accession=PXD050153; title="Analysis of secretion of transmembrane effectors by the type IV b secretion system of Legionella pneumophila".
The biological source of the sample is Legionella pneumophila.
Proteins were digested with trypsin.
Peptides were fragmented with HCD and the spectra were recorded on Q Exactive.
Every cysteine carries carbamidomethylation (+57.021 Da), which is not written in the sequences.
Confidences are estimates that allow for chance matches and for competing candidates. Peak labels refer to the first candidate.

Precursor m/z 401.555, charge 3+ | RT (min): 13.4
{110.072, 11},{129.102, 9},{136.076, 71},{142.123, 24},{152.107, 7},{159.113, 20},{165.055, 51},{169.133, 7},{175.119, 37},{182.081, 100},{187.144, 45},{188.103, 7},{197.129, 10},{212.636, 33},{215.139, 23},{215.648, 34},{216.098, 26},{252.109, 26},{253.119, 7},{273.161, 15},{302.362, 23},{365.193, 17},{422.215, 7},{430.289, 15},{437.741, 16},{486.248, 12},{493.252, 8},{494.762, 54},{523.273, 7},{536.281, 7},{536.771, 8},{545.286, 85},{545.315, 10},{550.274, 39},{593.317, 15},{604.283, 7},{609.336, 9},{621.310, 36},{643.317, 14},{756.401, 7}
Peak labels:
| m/z | ion |
|---|---|
| 175.119 | y1 +R |
| 430.289 | y3 +VR |
| 215.648 | y3²⁺ |
| 545.315 | y4 +D |
| 273.161 | y4²⁺ |
| 437.741 | y7²⁺ +TID |
| 494.762 | y8²⁺ +N |
| 545.286 | y9²⁺ +T |
| 215.139 | b2 +IT |
| 643.317 | y5-NH3 |
| 756.401 | y6-NH3 |
| 486.248 | y8-NH3²⁺ |
| 536.281 | y9-H2O²⁺ |
| 536.771 | y9-NH3²⁺ |
| 197.129 | b2-H2O |
| 187.144 | a2 |
| 188.103 | int. TN-CO |
| 216.098 | int. TN |
Peptide candidates:
  ITNTIDDVRR 99%
Molecular formula: C49H87N17O18
Monoisotopic mass: 1201.6415 Da
Matched intensity: 44%
Cleavages seen: 6 of 9
Termini: one end was not made by the enzyme
Residues whose order the peaks leave open: T4-D6, V8-R9